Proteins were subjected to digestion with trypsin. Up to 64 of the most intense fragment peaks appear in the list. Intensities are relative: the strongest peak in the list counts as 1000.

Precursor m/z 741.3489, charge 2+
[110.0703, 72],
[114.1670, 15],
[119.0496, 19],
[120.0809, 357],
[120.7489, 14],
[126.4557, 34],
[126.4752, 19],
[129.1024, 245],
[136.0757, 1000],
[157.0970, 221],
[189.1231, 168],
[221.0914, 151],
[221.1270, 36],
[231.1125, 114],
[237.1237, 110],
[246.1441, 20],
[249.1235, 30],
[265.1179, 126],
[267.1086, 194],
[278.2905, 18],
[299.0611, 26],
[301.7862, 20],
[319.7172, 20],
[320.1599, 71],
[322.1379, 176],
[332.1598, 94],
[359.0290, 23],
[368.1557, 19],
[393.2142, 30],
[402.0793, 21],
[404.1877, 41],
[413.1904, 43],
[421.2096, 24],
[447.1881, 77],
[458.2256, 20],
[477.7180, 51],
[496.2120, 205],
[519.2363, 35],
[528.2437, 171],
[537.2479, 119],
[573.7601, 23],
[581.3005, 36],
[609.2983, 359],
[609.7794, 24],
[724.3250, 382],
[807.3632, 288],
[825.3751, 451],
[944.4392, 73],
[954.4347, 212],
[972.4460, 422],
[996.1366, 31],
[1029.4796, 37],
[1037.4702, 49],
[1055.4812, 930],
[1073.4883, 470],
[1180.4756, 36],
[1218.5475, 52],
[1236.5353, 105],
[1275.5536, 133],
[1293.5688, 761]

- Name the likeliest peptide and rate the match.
  - HETGAIDTFTYGVA (0.99)

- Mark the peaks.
  110.0703 imm H | 120.0809 imm F | 129.1024 internal GV-CO | 136.0757 imm Y | 157.0970 internal GV | 189.1231 y2 | 221.0914 internal YG | 221.1270 internal TF-CO | 231.1125 internal TF-H2O | 237.1237 internal TY-CO | 246.1441 y3 | 249.1235 internal TF | 265.1179 internal TY | 267.1086 b2 | 320.1599 internal YGV | 322.1379 internal TYG | 368.1557 b3 | 404.1877 b8-H2O++ | 413.1904 b8++ | 421.2096 internal TYGV | 477.7180 b9-H2O++ | 496.2120 b5 | 528.2437 b10-H2O++ | 537.2479 b10++ | 581.3005 a6 | 609.2983 b6 | 609.7794 b11-H2O++ | 724.3250 b7 | 807.3632 b8-H2O | 825.3751 b8 | 944.4392 a9 | 954.4347 b9-H2O | 972.4460 b9 | 1055.4812 b10-H2O | 1073.4883 b10 | 1218.5475 b11-H2O | 1275.5536 b12-H2O | 1293.5688 b12